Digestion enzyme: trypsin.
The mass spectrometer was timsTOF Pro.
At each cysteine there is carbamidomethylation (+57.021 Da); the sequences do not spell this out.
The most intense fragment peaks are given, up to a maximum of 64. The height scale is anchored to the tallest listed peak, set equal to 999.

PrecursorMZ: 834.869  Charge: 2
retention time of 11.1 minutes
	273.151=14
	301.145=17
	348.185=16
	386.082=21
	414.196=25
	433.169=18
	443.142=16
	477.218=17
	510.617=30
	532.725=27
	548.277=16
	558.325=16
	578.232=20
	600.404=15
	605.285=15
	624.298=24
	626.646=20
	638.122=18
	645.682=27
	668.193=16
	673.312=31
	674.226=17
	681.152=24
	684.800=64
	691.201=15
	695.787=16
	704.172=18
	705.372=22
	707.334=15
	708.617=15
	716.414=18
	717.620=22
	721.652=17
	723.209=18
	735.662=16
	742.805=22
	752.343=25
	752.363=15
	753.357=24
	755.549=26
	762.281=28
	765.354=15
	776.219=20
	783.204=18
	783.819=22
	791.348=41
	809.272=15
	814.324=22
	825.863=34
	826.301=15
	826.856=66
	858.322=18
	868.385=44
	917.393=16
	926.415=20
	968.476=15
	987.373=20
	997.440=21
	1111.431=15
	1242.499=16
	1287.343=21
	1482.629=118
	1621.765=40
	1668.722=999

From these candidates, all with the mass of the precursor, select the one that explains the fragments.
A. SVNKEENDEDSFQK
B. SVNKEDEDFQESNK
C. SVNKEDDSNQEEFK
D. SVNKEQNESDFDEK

Answer: B (SVNKEDEDFQESNK). Matching the b and y ions to the spectrum gives 6 for A, 10 for B, 5 for C and 4 for D.

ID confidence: 0.99
Fragment annotation: [(273.151, "a3"), (301.145, "b3"), (348.185, "y3"), (477.218, "y4"), (532.725, "b9²⁺"), (605.285, "y5"), (673.312, "b6"), (684.800, "y11²⁺"), (695.787, "b12-H2O²⁺"), (752.363, "y6"), (791.348, "y13²⁺"), (825.863, "parent-H2O²⁺"), (917.393, "b8"), (1111.431, "y9"), (1482.629, "y12"), (1668.722, "parent")]